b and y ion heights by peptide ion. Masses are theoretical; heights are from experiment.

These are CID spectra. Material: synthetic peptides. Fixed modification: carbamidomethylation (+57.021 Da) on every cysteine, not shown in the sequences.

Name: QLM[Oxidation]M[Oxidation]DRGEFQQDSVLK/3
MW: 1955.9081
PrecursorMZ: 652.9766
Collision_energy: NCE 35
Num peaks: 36
242.150 5 b2
260.197 17 y2
281.166 1 y5++
345.195 5 y6++
359.265 5 y3
389.185 2 b3
404.178 3 b6++
409.224 11 y7++
432.689 1 b7++
446.297 50 y4
482.759 55 y8++
497.210 5 b8++
536.221 2 b4
547.280 4 y9++
561.324 53 y5
570.744 19 b9++
653.841 5 y11++
689.383 86 y6
698.803 3 b11++
711.355 35 y12++
756.316 11 b12++
784.872 61 y13++
799.832 9 b13++
807.349 2 b6
817.441 54 y7
849.367 10 b14++
858.390 100 y14++
864.370 4 b7
905.909 7 b15++
914.932 11 y15++
964.510 40 y8
993.413 3 b8
1093.552 2 y9
1140.481 1 b9
1150.574 3 y10
1268.540 1 b10

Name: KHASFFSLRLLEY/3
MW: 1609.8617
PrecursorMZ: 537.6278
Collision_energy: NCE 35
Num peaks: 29
182.081 6 y1
266.161 1 b2
286.153 1 b5++
311.124 4 y2
337.198 1 b3
359.687 2 b6++
403.203 1 b7++
403.742 1 y6++
424.208 1 y3
424.230 1 b4
447.258 1 y7++
459.745 2 b8++
520.792 1 y8++
537.796 1 b9++
571.299 1 b5
594.327 3 y9++
594.338 3 b10++
650.880 25 b11++
673.361 1 y11++
693.393 1 y5
715.401 100 b12++
718.367 1 b6
741.891 1 y12++
805.399 1 b7
806.477 1 y6
893.509 1 y7
918.483 1 b8
1040.578 1 y8
1074.584 1 b9

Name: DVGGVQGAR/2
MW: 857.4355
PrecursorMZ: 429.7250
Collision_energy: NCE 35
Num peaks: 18
175.119 15 y1
215.103 30 b2
216.122 4 y4++
246.156 2 y2
265.656 1 y5++
272.124 15 b3
294.167 1 y6++
303.178 24 y3
322.677 12 y7++
329.146 18 b4
372.212 4 y8++
530.305 12 y5
556.273 14 b6
587.326 20 y6
613.294 2 b7
644.347 100 y7
684.331 7 b8
743.416 3 y8

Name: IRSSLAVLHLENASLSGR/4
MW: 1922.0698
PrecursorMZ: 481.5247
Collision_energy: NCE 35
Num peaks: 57
160.090 1 y3++
175.119 2 y1
179.116 1 b3++
216.632 9 y4++
222.632 1 b4++
232.140 12 y2
260.148 15 y5++
270.192 1 b2
279.174 1 b5++
295.666 4 y6++
314.692 3 b6++
319.172 92 y3
326.535 1 b9+++
352.688 1 y7++
357.224 1 b3
364.227 4 b7++
364.229 4 b10+++
399.551 2 y11+++
407.243 2 b11+++
417.209 1 y8++
420.769 3 b8++
432.257 69 y4
432.574 69 y12+++
444.257 4 b4
445.258 20 b12+++
456.253 2 y13+++
468.937 72 b13+++
489.298 19 b9++
493.947 1 y14+++
497.947 78 b14+++
519.289 36 y5
535.642 11 b15+++
542.281 1 y10++
545.840 3 b10++
557.341 4 b5
583.660 1 b17+++
590.326 7 y6
598.823 4 y11++
604.003 2 y17+++
610.362 14 b11++
628.378 7 b6
648.357 4 y12++
667.383 43 b12++
683.875 2 y13++
702.902 100 b13++
704.369 31 y7
727.446 5 b7
740.418 1 y14++
746.418 42 b14++
783.934 1 y15++
802.960 4 b15++
833.411 1 y8
840.530 2 b8
846.476 1 b16++
946.495 1 y9
977.589 1 b9
1219.716 1 b11

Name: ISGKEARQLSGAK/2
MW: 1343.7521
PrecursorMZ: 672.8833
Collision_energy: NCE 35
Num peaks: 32
201.123 4 b2
218.150 3 y2
258.145 5 b3
275.171 19 y3
362.203 31 y4
380.227 1 y7++
386.240 10 b4
435.743 3 b8++
475.287 11 y5
480.267 8 y9++
492.285 9 b9++
515.282 29 b5
535.801 9 b10++
544.315 25 y10++
564.312 18 b11++
572.825 90 y11++
586.320 44 b6
599.831 58 b12++
603.346 14 y6
616.341 100 y12++
742.421 20 b7
759.447 19 y7
830.484 59 y8
870.479 21 b8
959.527 49 y9
983.563 38 b9
1070.595 26 b10
1087.622 5 y10
1127.617 16 b11
1144.643 11 y11
1198.654 34 b12
1231.675 1 y12

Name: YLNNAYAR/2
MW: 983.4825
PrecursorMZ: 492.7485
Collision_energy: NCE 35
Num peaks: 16
175.119 4 y1
246.156 9 y2
277.155 27 b2
297.653 1 y5++
354.675 3 y6++
391.198 6 b3
409.219 27 y3
411.217 3 y7++
480.257 11 y4
505.241 3 b4
576.278 9 b5
594.299 14 y5
708.342 100 y6
739.341 2 b6
810.378 1 b7
821.426 4 y7

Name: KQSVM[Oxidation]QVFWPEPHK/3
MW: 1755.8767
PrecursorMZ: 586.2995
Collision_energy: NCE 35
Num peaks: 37
172.600 1 b3++
191.116 1 y3++
222.134 1 b4++
257.161 1 b2
284.172 5 y2
295.652 10 b5++
304.164 16 y5++
344.193 5 b3
359.681 13 b6++
381.224 16 y3
397.203 17 y6++
409.215 15 b7++
443.261 14 b4
470.737 16 y7++
482.750 17 b8++
510.267 12 y4
520.272 10 y8++
575.789 37 b9++
590.297 6 b5
607.320 100 y5
624.316 4 b10++
657.819 3 y10++
688.837 2 b11++
707.353 6 y11++
718.355 22 b6
737.363 3 b12++
750.869 8 y12++
793.399 54 y6
805.893 25 b13++
814.898 50 y13++
817.424 24 b7
940.468 45 y7
964.492 23 b8
1039.536 5 y8
1150.571 8 b9
1314.630 1 y10
1376.667 1 b11

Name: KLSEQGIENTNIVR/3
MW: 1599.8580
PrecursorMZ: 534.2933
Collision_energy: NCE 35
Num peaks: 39
165.113 1 b3++
175.119 22 y1
242.186 6 b2
251.161 2 y4++
274.187 50 y2
293.663 7 b5++
301.685 7 y5++
322.174 9 b6++
329.218 6 b3
358.706 23 y6++
378.716 57 b7++
387.271 36 y3
423.227 21 y7++
443.237 64 b8++
458.261 17 b4
479.769 5 y8++
500.259 23 b9++
501.314 100 y4
508.280 13 y9++
550.783 71 b10++
572.309 6 y10++
586.320 21 b5
602.362 28 y5
607.804 29 b11++
643.341 99 b6
664.346 29 b12++
680.347 7 y12++
713.880 51 b13++
716.405 65 y6
736.889 5 y13++
756.425 98 b7
845.448 46 y7
885.468 50 b8
958.532 1 y8
999.511 15 b9
1015.553 1 y9
1100.558 1 b10
1214.601 1 b11
1327.685 1 b12

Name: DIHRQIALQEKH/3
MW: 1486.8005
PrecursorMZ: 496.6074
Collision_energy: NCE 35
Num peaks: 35
142.589 1 y2++
156.077 33 y1
207.111 1 y3++
229.118 3 b2
261.643 1 b4++
271.140 1 y4++
284.172 6 y2
325.672 24 b5++
327.682 6 y5++
363.201 5 y6++
366.177 7 b3
382.214 26 b6++
413.214 5 y3
417.733 58 b7++
419.743 3 y7++
474.275 16 b8++
483.772 4 y8++
522.278 5 b4
538.304 12 b9++
541.273 10 y4
561.823 23 y9++
602.825 40 b10++
630.352 31 y10++
650.337 10 b5
654.357 22 y5
666.873 100 b11++
686.894 1 y11++
725.394 22 y6
763.421 16 b6
834.458 15 b7
838.478 2 y7
947.542 16 b8
966.537 1 y8
1075.601 8 b9
1204.643 5 b10

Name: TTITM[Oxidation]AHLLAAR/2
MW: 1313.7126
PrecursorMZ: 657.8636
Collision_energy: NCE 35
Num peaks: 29
203.103 3 b2
246.156 10 y2
316.187 2 b3
317.193 27 y3
340.714 7 y6++
376.232 1 y7++
417.234 10 b4
430.277 49 y4
443.229 2 b8++
449.750 7 y8++
499.771 2 b9++
500.274 59 y9++
535.289 6 b10++
543.361 52 y5
556.816 100 y10++
564.270 6 b5
607.340 12 y11++
635.307 27 b6
680.420 62 y6
751.457 58 y7
772.366 18 b7
885.450 27 b8
898.493 29 y8
998.534 24 b9
999.540 62 y9
1069.571 12 b10
1112.625 12 y10
1140.608 14 b11
1213.672 1 y11

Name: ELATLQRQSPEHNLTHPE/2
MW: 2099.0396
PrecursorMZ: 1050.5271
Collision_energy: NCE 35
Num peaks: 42
314.171 1 b3
382.172 3 y3
415.219 1 b4
483.220 3 y4
528.303 1 b5
537.254 1 y9++
562.807 1 b10++
596.304 3 y5
627.328 1 b11++
656.361 1 b6
695.857 3 b12++
710.347 5 y6
722.850 1 y12++
752.879 13 b13++
786.879 3 y13++
809.421 15 b14++
812.462 5 b7
843.421 5 y14++
847.406 12 y7
859.945 14 b15++
893.945 4 y15++
928.474 100 b16++
940.521 6 b8
976.448 5 y8
977.000 5 b17++
986.006 17 y17++
1027.553 20 b9
1073.501 9 y9
1124.606 1 b10
1160.533 4 y10
1253.648 20 b11
1288.592 1 y11
1390.707 11 b12
1444.693 2 y12
1504.750 6 b13
1572.751 1 y13
1617.834 7 b14
1685.835 1 y14
1718.882 7 b15
1786.883 1 y15
1855.941 2 b16
1857.920 1 y16

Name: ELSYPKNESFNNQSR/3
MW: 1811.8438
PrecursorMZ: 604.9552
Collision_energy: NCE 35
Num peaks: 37
175.119 1 y1
243.134 2 b2
252.630 1 y4++
262.151 4 y2
309.651 3 y5++
330.166 1 b3
383.186 6 y6++
390.210 3 y3
426.702 2 y7++
481.235 1 b8++
491.223 1 y8++
493.229 2 b4
504.252 9 y4
524.751 3 b9++
548.244 1 y9++
590.282 1 b5
612.292 1 y10++
618.295 19 y5
655.307 1 b11++
660.818 100 y11++
712.328 1 b12++
718.377 1 b6
742.350 6 y12++
765.364 9 y6
776.357 1 b13++
785.866 26 y13++
819.873 1 b14++
832.420 1 b7
842.408 1 y14++
852.396 2 y7
961.463 1 b8
981.438 1 y8
1048.495 1 b9
1095.481 1 y9
1195.563 1 b10
1223.576 1 y10
1309.606 1 b11